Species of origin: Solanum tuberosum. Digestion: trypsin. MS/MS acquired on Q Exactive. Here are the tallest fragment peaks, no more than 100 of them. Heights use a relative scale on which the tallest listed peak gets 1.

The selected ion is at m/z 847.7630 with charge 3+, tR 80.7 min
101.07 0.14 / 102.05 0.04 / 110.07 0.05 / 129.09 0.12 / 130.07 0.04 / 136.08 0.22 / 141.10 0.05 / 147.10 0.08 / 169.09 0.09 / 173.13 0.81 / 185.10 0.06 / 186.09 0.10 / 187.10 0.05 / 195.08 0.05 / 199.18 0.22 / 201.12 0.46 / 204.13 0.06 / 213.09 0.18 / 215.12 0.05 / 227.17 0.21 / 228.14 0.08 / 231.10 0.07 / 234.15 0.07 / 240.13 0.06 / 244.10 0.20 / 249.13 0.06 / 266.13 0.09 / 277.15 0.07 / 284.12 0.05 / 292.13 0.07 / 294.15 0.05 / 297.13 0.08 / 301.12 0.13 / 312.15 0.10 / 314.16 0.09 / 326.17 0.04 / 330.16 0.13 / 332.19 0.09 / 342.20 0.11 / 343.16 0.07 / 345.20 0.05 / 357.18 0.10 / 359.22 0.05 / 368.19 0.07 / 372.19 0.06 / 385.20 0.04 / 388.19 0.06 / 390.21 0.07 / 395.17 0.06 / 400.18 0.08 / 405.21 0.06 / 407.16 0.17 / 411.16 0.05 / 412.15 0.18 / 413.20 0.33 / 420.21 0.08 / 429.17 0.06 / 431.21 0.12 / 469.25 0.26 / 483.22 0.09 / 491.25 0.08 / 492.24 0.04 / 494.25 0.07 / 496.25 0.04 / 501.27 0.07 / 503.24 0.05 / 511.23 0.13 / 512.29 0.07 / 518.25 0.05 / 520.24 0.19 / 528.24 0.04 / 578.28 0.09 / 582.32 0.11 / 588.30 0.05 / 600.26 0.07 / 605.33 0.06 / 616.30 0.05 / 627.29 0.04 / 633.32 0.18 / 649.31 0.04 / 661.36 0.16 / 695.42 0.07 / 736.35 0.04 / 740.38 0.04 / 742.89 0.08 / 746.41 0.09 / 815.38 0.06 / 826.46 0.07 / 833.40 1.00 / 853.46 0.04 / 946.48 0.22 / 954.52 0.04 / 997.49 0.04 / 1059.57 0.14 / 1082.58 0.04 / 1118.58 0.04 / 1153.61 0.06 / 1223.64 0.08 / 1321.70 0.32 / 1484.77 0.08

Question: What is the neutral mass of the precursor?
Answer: First m/z − 1.00728, then × 3: 2540.267 Da.

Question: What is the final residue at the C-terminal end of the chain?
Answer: K (lysine).

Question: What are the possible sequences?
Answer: SIETVQGQDVYPAAQQMLIHQGK
Certainty: very high

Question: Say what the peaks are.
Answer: immonium Q 101.07, immonium E 102.05, immonium H 110.07, immonium Y 136.08, a2+ 173.13, b2+ 201.12, y2+ 204.13, internal GQD 301.12, b3-H2O+ 312.15, b3+ 330.16, y3+ 332.19, internal PAAQ 368.19, internal GQDV 400.18, b4-H2O+ 413.20, internal QGQD 429.17, b4+ 431.21, y4+ 469.25, internal PAAQQ 496.25, internal PAAQQM 627.29, y12++ 661.36, y6+ 695.42, y13++ 742.89, y7+ 826.46, y8+ 954.52, y18-H2O++ 997.49, y9+ 1082.58, y10+ 1153.61, y12+ 1321.70, y13+ 1484.77
Likely interfering peptide: ILDQYLIPSASAGESK (2+), giving y2+ 234.15, y4+ 420.21, y5+ 491.25, y6+ 578.28, b5+ 633.32, y7+ 649.31, y8+ 736.35, b6+ 746.41, y9+ 833.40, y10+ 946.48, y11+ 1059.57